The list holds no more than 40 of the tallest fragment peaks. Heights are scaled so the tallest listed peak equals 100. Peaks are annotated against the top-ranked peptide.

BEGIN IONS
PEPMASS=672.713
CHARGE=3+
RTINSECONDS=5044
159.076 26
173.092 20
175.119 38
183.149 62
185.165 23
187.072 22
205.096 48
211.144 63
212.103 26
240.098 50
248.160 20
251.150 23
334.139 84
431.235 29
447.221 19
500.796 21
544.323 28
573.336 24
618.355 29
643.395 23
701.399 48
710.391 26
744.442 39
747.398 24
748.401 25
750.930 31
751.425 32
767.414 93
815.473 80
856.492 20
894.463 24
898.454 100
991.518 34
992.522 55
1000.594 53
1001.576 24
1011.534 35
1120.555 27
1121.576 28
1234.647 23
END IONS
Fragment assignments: 175.119 is y1, 431.235 is y4, 544.323 is y5, 643.395 is y6, 744.442 is y7, 815.473 is y8, 1000.594 is y9, 500.796 is y9(2+), 701.399 is y14(2+), 750.930 is y15(2+), 205.096 is b2, 751.425 is y15(2+) iso1
Leading candidate: FGTPLVSGASVK(+57.02)ATVIAQGR
Confidence: high
Competing matches: -
Mods: carbamidomethylation on K12 | Elemental formula: C89H150N26O27 | Calculated monoisotopic mass: 2015.1164 Da | Intensity explained: 31% | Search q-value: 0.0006 | Species: Cupriavidus metallidurans | Order not shown by the fragments: F1-G2, T3-L5, S7-V11, A17-G19

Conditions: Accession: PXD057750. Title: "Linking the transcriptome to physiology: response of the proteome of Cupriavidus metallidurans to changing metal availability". The sample analysed here came from Cupriavidus metallidurans CH34. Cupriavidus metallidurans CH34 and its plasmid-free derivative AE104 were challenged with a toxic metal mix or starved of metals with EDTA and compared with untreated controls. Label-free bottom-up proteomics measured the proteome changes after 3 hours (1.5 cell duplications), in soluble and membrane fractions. The sample: medium: Tris-buffered mineral salt medium with sodium gluconate. Digestion: trypsin. Setup: Orbitrap Exploris 480, HCD.